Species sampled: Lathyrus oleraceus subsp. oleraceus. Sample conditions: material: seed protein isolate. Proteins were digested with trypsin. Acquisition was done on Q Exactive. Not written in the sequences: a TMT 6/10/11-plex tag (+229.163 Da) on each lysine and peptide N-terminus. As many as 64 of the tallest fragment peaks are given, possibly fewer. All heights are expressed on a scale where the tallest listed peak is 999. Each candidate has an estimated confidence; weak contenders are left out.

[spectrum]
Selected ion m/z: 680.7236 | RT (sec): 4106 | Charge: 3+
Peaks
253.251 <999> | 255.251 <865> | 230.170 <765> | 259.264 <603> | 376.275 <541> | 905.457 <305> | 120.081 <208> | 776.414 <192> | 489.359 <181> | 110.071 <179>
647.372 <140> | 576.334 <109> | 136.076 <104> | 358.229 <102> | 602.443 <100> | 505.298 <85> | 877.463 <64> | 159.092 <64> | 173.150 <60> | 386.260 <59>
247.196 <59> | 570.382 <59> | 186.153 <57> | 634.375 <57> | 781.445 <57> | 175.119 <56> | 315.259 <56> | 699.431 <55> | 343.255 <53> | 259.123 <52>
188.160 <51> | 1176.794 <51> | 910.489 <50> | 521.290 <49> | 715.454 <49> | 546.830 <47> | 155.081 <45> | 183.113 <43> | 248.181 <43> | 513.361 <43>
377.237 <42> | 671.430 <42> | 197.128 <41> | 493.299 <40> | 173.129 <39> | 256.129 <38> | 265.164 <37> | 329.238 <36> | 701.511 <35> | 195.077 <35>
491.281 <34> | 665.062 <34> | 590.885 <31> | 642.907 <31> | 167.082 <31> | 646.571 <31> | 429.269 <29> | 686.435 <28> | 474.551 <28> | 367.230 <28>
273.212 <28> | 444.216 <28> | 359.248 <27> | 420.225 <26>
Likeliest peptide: QFAAEEISSM[Oxidation]VLIK (99%)
Monoisotopic mass: 2039.1379 Da
Share of listed intensity explained: 38%
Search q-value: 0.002
Observed mass: 2039.149 Da
Residues the ladder does not order: I7-M10
Interpreted peaks: immonium F = 120.081, tag ion = 230.170, b1 = 358.229, y1-NH3 = 359.248, y1 = 376.275, y2 = 489.359, b2 = 505.298, b3 = 576.334, y3 = 602.443, b4 = 647.372, y4 = 701.511, b5 = 776.414, a6 = 877.463, b6 = 905.457